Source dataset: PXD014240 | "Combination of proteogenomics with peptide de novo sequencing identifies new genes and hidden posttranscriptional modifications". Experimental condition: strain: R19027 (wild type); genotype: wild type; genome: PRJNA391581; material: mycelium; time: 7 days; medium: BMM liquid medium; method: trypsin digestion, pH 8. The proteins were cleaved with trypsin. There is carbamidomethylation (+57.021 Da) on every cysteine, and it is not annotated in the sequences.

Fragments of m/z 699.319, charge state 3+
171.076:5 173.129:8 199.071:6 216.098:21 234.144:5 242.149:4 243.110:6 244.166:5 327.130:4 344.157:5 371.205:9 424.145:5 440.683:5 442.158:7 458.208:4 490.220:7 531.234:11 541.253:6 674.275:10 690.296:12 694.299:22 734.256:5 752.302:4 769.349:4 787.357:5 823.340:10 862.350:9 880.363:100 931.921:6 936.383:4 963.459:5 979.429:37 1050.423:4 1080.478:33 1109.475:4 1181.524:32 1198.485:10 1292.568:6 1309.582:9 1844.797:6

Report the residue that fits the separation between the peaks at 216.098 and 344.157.
That is a gap of 128.059, so it matches glutamine (Q) (residue mass 128.059).

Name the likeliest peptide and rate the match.
* TNQNTDLQTTVGEYCHSK	0.99

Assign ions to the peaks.
234.14 y2, 371.21 y3, 531.23 y4, 694.30 y5, 823.34 y6, 880.36 y7, 440.68 y7^2, 979.43 y8, 490.22 y8^2, 1080.48 y9, 1181.52 y10, 1309.58 y11, 769.35 y13^2, 216.10 b2, 344.16 b3, 674.28 b6, 787.36 b7, 862.35 y7-18, 1292.57 y11-17, 931.92 y16-18^2, 199.07 b2-17, 327.13 b3-17, 1844.80 b16-18, 242.15 int LQ, 243.11 int NQ